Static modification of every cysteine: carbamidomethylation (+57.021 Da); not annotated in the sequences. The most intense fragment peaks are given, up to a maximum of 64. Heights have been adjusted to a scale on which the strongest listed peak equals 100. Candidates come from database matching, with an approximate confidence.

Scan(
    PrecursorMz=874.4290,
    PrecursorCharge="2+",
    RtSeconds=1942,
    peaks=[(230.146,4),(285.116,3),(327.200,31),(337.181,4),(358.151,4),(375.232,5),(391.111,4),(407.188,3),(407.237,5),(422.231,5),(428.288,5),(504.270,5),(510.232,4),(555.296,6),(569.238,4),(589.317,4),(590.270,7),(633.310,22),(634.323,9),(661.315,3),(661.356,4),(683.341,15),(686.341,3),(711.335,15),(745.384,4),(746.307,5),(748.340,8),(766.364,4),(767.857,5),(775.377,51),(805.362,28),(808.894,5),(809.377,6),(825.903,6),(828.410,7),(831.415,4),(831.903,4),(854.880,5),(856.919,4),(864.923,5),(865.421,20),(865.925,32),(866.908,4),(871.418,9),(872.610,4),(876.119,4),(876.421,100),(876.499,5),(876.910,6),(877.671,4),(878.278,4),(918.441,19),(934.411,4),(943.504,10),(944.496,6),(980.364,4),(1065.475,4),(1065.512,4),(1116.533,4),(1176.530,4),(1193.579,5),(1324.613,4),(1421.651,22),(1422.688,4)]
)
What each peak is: 375.232 -> y3 | 504.270 -> y4 | 633.310 -> y5 | 748.340 -> y6 | 805.362 -> y7 | 918.441 -> y8 | 1065.512 -> y9 | 1193.579 -> y10 | 1324.613 -> y11 | 1421.651 -> y12 | 711.335 -> y12^2 | 775.377 -> y13^2 | 825.903 -> y14^2 | 327.200 -> b3 | 555.296 -> b5 | 683.341 -> b6 | 943.504 -> b8 | 1176.530 -> y10-NH3 | 766.364 -> y13-H2O^2 | 407.237 -> b4-NH3 | 865.421 -> precursor-H2O^2 | 865.925 -> precursor-NH3^2 | 230.146 -> internal-TK
Candidates:
1. PTKPMQFLGDEETVR (prob. 99%)
Molecular formula: C76H122N20O25S | Intensity explained: 53% | Cleavages seen: 12 of 14 | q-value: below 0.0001 | Neutral mass: 1746.843 Da

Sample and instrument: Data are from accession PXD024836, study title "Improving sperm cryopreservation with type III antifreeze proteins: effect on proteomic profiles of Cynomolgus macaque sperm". Sample conditions: organism: Macaca fascicularis; material: sperm. Digested with trypsin. Measured on timsTOF Pro.